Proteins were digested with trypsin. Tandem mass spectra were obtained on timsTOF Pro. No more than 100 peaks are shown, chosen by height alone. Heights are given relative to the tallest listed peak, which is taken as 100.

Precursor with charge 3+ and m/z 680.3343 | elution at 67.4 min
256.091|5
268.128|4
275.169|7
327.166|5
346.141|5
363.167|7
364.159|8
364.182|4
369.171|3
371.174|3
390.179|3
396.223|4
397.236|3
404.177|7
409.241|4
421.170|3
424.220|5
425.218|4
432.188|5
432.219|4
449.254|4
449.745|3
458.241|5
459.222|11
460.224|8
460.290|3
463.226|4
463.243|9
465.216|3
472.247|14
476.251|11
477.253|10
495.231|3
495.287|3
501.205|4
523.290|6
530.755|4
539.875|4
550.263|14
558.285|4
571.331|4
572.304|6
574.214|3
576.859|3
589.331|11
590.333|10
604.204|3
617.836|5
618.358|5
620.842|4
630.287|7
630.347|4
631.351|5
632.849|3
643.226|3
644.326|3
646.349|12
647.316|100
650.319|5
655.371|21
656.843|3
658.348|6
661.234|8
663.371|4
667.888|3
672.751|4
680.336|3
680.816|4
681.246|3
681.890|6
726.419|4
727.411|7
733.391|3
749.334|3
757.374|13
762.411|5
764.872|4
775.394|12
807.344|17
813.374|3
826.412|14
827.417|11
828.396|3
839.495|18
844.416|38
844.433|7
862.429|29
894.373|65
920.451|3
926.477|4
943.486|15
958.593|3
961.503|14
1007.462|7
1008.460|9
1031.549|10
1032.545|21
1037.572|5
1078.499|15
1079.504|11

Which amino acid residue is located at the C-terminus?
Residue: lysine (K).

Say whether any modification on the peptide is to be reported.
Yes, record carbamidomethylation on C13.

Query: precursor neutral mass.
Neutral mass = 3 × (m/z − 1.00728) = 2037.981 Da.

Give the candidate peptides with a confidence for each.
1. QAYLIGESVALSC(cam)PSGMQK | very high

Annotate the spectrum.
647.316 y6+, 894.373 y8+, 844.416 b8-H2O+, 862.429 b8+, 1032.545 b10+, 807.344 y7+, 1078.499 y10+, 943.486 b9-H2O+, 550.263 y5+, 961.503 b9+, 757.374 b7-H2O+, 775.394 b7+, 646.349 b6+, 476.251 b4+, 459.222 b4-NH3+, 589.331 b5+, 1079.504 y10+ isotope, 1007.462 y9+, 363.167 b3+, 630.287 y6-NH3+, 404.177 y7++, 275.169 y2+, 572.304 b5-NH3+, 458.241 b4-H2O+, 346.141 b3-NH3+, 432.188 int(ALSC(cam)), 618.358 a6+, 571.331 b5-H2O+, 530.755 y10-H2O++, 463.226 y4+, 680.336 precursor+++, 920.451 y17++, 495.231 y9-H2O++

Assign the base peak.
m/z 647.316 is due to y6+, that is, the last 6 residues (PSGMQK), charge 1+.

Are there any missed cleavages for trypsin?
The peptide contains none.

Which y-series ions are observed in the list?
y2, y4, y5, y6, y7, y8, y9, y10 and y17.